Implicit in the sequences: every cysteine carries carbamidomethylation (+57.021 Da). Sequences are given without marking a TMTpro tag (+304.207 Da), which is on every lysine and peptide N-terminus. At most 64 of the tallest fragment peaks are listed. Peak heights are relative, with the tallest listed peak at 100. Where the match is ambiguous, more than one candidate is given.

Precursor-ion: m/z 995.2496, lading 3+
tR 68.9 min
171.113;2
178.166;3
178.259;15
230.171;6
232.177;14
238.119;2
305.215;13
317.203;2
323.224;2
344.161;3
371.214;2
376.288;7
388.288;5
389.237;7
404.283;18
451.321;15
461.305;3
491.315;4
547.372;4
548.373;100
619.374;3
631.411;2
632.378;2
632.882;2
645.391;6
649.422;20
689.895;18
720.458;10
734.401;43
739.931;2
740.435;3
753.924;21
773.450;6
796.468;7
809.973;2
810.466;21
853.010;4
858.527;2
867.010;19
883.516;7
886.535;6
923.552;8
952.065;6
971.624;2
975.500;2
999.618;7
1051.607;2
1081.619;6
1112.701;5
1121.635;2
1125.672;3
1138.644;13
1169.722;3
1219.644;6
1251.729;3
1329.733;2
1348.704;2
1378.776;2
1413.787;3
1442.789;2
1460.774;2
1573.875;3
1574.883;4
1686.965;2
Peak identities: internal-LG at 171.113 | tag ion at 305.215 | a1 at 376.288 | b1 at 404.283 | y1 at 451.321 | b2 at 491.315 | y2 at 548.373 | b3 at 619.374 | y3-18 at 631.411 | b6^2+ at 632.378 | b6^2+ isotope at 632.882 | internal-DPK at 645.391 | y3 at 649.422 | b7^2+ at 689.895 | y4 at 720.458 | b4 at 734.401 | b8^2+ at 753.924 | internal-QDPK at 773.450 | b9^2+ at 810.466 | b10^2+ at 867.010 | y5 at 883.516 | internal-PKDQL at 886.535 | b11^2+ at 923.552 | b12^2+ at 952.065 | internal-PKDQLL at 999.618 | y7 at 1081.619 | y15^2+ at 1125.672 | y8 at 1138.644 | y9 at 1251.729 | b7 at 1378.776
Leading candidate: VSQDPKDQLLLGPTYATPK
Assignment confidence: 99%
Modifications: only the fixed ones | Theoretical neutral mass: 2982.7212 Da | Precursor mass error: +1.9 ppm | Bond coverage: 16 of 18 | Protein's organism: Mus musculus | Peptide ends: one end was not made by the enzyme

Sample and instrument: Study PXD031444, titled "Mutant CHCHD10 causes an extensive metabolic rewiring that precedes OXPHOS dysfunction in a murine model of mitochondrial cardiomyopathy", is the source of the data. The sample was obtained from Mus musculus. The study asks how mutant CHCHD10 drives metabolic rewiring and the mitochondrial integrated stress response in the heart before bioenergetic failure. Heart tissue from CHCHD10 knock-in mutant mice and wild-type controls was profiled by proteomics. Experimental condition: material: heart. Cleavage enzyme: trypsin. Acquired on Orbitrap Fusion Lumos with HCD.